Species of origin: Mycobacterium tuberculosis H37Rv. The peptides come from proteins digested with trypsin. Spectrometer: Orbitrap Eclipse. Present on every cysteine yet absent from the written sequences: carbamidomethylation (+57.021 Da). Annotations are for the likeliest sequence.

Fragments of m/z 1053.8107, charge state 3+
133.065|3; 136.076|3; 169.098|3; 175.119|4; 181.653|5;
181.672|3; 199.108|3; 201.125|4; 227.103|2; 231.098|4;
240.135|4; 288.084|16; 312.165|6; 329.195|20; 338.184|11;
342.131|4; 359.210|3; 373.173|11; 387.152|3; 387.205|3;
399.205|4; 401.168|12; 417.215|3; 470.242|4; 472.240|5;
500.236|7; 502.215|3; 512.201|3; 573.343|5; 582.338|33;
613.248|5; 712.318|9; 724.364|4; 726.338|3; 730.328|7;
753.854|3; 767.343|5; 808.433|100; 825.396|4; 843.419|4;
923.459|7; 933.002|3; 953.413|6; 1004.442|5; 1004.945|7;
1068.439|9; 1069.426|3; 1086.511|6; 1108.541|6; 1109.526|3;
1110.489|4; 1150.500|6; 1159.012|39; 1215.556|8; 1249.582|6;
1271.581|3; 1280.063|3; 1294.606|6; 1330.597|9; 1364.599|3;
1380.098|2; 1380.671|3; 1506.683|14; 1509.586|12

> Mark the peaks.
175.119 y1 | 329.195 y3 | 582.338 y6 | 808.433 y8 | 923.459 y9 | 1086.511 y10 | 1249.582 y11 | 1364.599 y12 | 1004.442 y17 2+ | 1110.489 y19 2+ | 1159.012 y20 2+ | 1215.556 y21 2+ | 1280.063 y22 2+ | 1330.597 y23 2+ | 288.084 b3 | 401.168 b4 | 500.236 b5 | 730.328 b7 | 843.419 b8 | 312.165 y3-NH3 | 1150.500 y20-NH3 2+ | 712.318 b7-H2O | 825.396 b8-H2O | 373.173 a4 | 472.240 a5 | 199.108 internal PE-CO | 201.125 internal VT | 227.103 internal PE | 231.098 internal TE | 342.131 internal DPE | 767.343 internal PPDRWD | 136.076 imm Y | 1004.945 y17 2+ 13C

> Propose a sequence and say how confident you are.
1) GDDLVTEIPPDRWDADDYYDPEPGVPGR (confident)
Probably mixed in: APAFTLPDADGNNVSLADYR (2+, m/z 1054.01): 169.098 b2 | 240.135 b3 | 338.184 y2 | 387.205 b4 | 724.364 y6 | 1108.541 y10 | 1294.606 y12 | 1506.683 y14